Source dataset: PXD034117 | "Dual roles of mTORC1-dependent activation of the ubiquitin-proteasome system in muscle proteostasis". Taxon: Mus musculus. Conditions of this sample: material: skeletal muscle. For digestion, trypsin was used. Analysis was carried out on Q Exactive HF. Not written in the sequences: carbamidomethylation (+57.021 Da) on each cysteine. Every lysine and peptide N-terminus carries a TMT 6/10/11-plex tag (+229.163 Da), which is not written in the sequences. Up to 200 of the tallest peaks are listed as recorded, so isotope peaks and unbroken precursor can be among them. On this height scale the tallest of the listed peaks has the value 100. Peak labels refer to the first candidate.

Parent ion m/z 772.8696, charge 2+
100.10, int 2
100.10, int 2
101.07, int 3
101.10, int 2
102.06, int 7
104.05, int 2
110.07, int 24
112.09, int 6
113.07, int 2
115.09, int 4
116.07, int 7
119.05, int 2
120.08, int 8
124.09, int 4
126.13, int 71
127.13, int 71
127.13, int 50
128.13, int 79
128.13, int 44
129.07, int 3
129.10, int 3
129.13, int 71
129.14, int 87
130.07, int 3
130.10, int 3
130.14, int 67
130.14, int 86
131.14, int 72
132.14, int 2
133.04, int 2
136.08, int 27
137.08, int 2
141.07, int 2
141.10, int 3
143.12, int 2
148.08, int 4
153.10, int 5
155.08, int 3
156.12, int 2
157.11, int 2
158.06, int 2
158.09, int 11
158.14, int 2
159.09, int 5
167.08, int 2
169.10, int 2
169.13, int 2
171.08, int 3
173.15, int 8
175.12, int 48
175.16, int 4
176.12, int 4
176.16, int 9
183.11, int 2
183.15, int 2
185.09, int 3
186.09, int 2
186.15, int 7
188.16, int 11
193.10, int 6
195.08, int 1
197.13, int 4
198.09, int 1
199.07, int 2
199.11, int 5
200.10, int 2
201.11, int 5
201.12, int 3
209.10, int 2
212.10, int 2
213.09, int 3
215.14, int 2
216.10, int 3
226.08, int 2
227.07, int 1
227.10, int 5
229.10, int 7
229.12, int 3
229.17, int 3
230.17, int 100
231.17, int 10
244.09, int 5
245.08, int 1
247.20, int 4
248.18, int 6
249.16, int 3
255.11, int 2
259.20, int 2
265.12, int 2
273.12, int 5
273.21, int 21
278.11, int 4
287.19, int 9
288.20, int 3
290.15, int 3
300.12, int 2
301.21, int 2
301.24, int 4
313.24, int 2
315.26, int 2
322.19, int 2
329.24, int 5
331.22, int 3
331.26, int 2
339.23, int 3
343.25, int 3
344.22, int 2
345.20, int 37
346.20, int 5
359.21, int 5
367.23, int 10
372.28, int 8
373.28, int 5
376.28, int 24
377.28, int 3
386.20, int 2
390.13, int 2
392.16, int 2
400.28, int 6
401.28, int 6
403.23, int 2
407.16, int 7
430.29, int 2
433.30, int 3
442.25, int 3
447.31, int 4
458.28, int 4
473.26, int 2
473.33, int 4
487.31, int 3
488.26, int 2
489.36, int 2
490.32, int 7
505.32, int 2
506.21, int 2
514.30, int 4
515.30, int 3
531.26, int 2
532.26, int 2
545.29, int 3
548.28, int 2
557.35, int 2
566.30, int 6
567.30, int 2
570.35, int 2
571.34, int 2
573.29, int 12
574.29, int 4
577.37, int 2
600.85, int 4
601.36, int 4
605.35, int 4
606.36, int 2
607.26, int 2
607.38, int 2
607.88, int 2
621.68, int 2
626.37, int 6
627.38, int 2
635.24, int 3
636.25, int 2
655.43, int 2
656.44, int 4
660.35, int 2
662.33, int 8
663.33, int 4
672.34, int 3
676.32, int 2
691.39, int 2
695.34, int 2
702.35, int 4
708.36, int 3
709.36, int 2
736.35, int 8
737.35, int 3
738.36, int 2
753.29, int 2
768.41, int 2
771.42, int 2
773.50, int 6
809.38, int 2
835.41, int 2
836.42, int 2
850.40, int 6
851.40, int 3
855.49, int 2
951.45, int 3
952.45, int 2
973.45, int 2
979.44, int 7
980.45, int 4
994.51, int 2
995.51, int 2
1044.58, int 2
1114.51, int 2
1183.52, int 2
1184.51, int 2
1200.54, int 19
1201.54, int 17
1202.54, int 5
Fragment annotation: 175.12 (y1), 290.15 (y2), 403.23 (y3), 566.30 (y4), 695.34 (y5), 809.38 (y6), 1200.54 (y9), 345.20 (b1), 442.25 (b2), 573.29 (b3), 736.35 (b4), 850.40 (b5), 979.44 (b6), 157.11 (y1-H2O), 158.09 (y1-NH3), 273.12 (y2-NH3), 386.20 (y3-NH3), 548.28 (y4-H2O), 1183.52 (y9-NH3), 545.29 (a3), 708.36 (a4), 951.45 (a6), 392.16 (int(PMY)), 407.16 (int(YNE)), 506.21 (int(PMYN)), 102.06 (E immonium), 104.05 (M immonium), 112.09 (R-NH3 immonium), 136.08 (Y immonium), 230.17 (whole tag), 126.13 (reporter ion), 127.13 (reporter ion), 127.13 (reporter ion), 128.13 (reporter ion), 128.13 (reporter ion), 129.13 (reporter ion), 129.14 (reporter ion), 130.14 (reporter ion), 130.14 (reporter ion), 131.14 (reporter ion), 132.14 (reporter ion 13C), 137.08 (Y immonium 13C), 176.12 (y1 13C), 231.17 (whole tag 13C), 346.20 (b1 13C), 567.30 (y4 13C), 574.29 (b3 13C), 737.35 (b4 13C), 738.36 (b4 13C2), 851.40 (b5 13C), 952.45 (a6 13C), 980.45 (b6 13C), 1184.51 (y9-NH3 13C), 1201.54 (y9 13C), 1202.54 (y9 13C2)
Match: DPMYNEYLDR (99%)
Modifications: only the fixed ones
Elemental formula: C65[13C]4H102N15[15N]O22S
Calculated mass: 1543.7180 Da
Protein: Golgi to ER traffic protein 4 homolog (Get4, Q9D1H7)
Species: Mus musculus
Measured neutral mass: 1543.725 Da
Order not shown by the fragments: none